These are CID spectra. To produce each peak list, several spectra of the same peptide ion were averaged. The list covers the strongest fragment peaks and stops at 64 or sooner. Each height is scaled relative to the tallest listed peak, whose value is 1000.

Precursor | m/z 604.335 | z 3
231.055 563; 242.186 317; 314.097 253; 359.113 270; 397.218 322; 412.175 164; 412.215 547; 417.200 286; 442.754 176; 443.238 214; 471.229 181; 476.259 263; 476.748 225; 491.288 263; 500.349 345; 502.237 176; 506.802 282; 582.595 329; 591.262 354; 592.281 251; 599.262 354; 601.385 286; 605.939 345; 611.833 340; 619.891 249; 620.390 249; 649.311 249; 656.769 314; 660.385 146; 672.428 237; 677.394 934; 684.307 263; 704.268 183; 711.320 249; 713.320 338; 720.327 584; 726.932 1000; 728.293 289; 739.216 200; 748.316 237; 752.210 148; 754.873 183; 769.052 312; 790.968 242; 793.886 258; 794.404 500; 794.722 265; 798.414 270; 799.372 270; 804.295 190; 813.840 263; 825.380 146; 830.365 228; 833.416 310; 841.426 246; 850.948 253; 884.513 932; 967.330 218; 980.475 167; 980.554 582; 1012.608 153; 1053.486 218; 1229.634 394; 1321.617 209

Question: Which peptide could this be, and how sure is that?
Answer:
  N[+0.9840]DQVDLLKPN[+0.9840]ATVILR: fairly high, 95%

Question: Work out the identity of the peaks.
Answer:
500.349,y4
601.385,y5
672.428,y6
884.513,y8
442.754,y8 2+
1012.608,y9
506.802,y9 2+
619.891,y11 2+
677.394,y12 2+
726.932,y13 2+
790.968,y14 2+
231.055,b2
359.113,b3
799.372,b7
412.215,int. KPN[+0.9840]A
620.390,y11 2+ 13C